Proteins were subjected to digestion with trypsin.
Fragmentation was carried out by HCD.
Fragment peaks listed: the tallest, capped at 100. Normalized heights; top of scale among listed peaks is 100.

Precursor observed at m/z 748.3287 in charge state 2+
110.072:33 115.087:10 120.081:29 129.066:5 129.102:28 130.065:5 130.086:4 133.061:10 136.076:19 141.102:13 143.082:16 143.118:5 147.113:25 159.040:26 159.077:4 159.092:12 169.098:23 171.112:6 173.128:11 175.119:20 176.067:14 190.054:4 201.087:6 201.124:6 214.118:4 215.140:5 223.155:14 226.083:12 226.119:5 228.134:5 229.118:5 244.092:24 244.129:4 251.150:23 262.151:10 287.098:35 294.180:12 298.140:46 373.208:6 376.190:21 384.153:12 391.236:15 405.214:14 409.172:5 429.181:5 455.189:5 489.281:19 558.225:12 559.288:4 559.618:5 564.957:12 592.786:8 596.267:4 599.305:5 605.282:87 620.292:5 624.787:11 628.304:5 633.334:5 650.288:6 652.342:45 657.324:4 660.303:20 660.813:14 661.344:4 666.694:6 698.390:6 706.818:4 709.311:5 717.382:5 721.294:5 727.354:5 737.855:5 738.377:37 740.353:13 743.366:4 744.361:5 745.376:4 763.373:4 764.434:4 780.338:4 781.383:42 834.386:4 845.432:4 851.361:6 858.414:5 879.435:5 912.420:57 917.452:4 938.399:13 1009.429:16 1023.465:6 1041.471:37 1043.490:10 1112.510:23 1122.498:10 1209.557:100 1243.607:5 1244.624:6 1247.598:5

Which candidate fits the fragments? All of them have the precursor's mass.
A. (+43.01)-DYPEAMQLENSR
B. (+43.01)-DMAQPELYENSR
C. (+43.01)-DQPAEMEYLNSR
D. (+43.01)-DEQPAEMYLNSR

C = (+43.01)-DQPAEMEYLNSR. b and y ions matched to peaks: 4 for A, 5 for B, 15 for C and 7 for D.

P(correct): 99%
Peak identities:
| m/z | ion |
|---|---|
| 136.076 | Imm-Y |
| 141.102 | internal PA-CO |
| 159.040 | b(1) |
| 169.098 | internal PA |
| 175.119 | y(1) |
| 201.087 | internal AE |
| 226.119 | internal QP |
| 228.134 | internal LN |
| 262.151 | y(2) |
| 287.098 | b(2) |
| 298.140 | internal PAE |
| 376.190 | y(3) |
| 384.153 | b(3) |
| 429.181 | internal PAEM |
| 455.189 | b(4) |
| 489.281 | y(4) |
| 558.225 | internal PAEME |
| 605.282 | y(10)++ |
| 652.342 | y(5) |
| 660.303 | y(11)-H2O++ |
| 763.373 | y(6)-H2O |
| 781.383 | y(6) |
| 912.420 | y(7) |
| 1023.465 | y(8)-H2O |
| 1041.471 | y(8) |
| 1112.510 | y(9) |
| 1209.557 | y(10) |
Probable second peptide in the scan: HLSIHAEEWPFK, 2+, precursor 747.38. Ions: y(1) 147.113, b(2) 251.150, y(2) 294.180, y(3) 391.236, b(8) 917.452, y(8) 1043.490, y(10) 1243.607